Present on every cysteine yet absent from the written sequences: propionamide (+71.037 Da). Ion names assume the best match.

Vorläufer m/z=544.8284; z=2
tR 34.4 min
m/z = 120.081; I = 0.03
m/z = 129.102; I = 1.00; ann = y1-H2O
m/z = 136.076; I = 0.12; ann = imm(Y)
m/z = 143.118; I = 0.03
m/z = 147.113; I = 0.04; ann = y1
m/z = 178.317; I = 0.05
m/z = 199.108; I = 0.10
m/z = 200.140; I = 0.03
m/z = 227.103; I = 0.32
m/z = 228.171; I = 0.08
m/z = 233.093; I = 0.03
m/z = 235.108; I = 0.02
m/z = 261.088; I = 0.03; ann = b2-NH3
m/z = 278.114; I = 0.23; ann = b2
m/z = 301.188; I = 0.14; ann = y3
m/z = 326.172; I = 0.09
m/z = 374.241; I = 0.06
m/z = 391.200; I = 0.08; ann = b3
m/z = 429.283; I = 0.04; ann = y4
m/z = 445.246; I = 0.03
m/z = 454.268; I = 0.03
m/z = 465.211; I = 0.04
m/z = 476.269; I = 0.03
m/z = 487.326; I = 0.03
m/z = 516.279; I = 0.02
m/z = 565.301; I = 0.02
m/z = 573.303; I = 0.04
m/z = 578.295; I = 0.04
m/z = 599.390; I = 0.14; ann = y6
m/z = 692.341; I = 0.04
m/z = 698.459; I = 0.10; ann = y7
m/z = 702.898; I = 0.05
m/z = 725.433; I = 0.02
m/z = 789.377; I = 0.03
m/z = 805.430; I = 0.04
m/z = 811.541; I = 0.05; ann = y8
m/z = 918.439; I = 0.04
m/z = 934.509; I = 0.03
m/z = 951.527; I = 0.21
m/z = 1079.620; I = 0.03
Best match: YNLVGIKPGK - 99%
PTMs: none; Molecular formula: C51H85N13O13; Monoisotopic mass: 1087.6390 Da; Precursor mass error: +3.0 ppm; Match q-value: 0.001; Precursor neutral mass: 1087.642 Da; Termini: one end was not made by the enzyme; Residues the ladder does not order: Y1-N2, G5-I6, P8-G9

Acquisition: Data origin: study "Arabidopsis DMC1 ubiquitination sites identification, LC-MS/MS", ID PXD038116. In vitro ubiquitinated recombinant DMC1 reduced with DTT, alkylated with acrylamide, FASP trypsin digestion; nanoLC (EASY-nLC 1200, C18) on Orbitrap Fusion Lumos, data-dependent HCD MS/MS. Conditions of this sample: organism: Arabidopsis thaliana; material: recombinant DMC1 protein purified from Escherichia coli; treatment: in vitro ubiquitination assay. Cleavage enzyme: trypsin. Run on Orbitrap Fusion Lumos.